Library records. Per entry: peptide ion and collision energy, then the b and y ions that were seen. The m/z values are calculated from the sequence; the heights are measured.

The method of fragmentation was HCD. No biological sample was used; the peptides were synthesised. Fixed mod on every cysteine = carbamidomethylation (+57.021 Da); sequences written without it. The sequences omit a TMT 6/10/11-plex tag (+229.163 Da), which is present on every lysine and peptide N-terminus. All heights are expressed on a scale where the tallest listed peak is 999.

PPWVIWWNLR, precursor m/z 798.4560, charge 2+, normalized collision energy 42
175.119 | 959 y1
288.203 | 290 y2
327.223 | 100 b1
402.246 | 190 y3
588.325 | 150 y4
610.355 | 579 b3
709.423 | 879 b4
774.405 | 220 y5
822.508 | 999 b5
887.489 | 270 y6
986.557 | 240 y7
1008.587 | 250 b6
1172.636 | 220 y8
1269.689 | 679 y9

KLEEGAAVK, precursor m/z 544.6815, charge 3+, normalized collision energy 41
294.218 | 340 b1^2
350.760 | 210 b2^2
376.276 | 999 y1
415.281 | 649 b3^2
475.344 | 440 y2
479.802 | 360 b4^2
508.313 | 659 b5^2
543.832 | 859 b6^2
546.381 | 490 y3
579.350 | 759 b7^2
587.428 | 210 b1
617.418 | 180 y4
628.884 | 260 b8^2
674.440 | 539 y5
803.482 | 300 y6
829.555 | 110 b3
932.525 | 270 y7
958.597 | 80 b4
1015.619 | 130 b5
1045.609 | 210 y8
1086.656 | 200 b6
1157.693 | 200 b7
1256.761 | 270 b8

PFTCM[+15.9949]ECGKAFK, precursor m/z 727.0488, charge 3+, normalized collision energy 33
376.276 | 949 y1
474.291 | 450 b2
476.323 | 280 y4^2
504.834 | 480 y5^2
523.344 | 579 y2
575.339 | 460 b3
584.849 | 999 y6^2
594.381 | 759 y3
649.371 | 480 y7^2
722.888 | 170 y8^2
735.370 | 270 b4
793.383 | 250 b9^2
802.904 | 200 y9^2
828.901 | 200 b10^2
853.427 | 230 y10^2
902.435 | 160 b11^2
926.962 | 90 y11^2
1008.661 | 120 y5